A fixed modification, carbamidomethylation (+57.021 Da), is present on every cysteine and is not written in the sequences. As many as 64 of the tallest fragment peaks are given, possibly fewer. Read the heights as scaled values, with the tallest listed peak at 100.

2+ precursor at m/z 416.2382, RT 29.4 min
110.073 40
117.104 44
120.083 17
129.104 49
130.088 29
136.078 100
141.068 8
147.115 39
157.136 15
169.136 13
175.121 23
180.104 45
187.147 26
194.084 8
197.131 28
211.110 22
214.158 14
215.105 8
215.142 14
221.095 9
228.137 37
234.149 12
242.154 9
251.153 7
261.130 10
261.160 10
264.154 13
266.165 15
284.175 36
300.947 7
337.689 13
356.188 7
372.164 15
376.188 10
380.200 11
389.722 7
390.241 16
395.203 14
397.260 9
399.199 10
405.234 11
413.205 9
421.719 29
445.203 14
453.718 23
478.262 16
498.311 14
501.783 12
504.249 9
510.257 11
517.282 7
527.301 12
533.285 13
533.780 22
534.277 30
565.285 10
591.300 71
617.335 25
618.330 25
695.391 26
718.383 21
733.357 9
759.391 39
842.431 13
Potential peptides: {"LTIQDNK": 0.70, "LTLQDNK": 0.30}
I/L variants: identical fragment masses.
Neutral mass: 830.462 Da
Ions assigned (first sequence): 129.104 is y1-H2O; 130.088 is y1-NH3; 147.115 is y1; 187.147 is a2; 197.131 is b2-H2O; 215.142 is b2; 261.160 is y2; 376.188 is y3; 504.249 is y4; 617.335 is y5; 718.383 is y6

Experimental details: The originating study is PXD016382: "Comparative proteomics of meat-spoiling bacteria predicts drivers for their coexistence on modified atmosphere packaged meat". Conditions of this sample: material: bacterial cells; medium: meat simulation medium; time: exponential growth phase. Enzymatic digestion was performed using trypsin. Tandem mass spectra were obtained on Q Exactive HF-X by means of HCD fragmentation.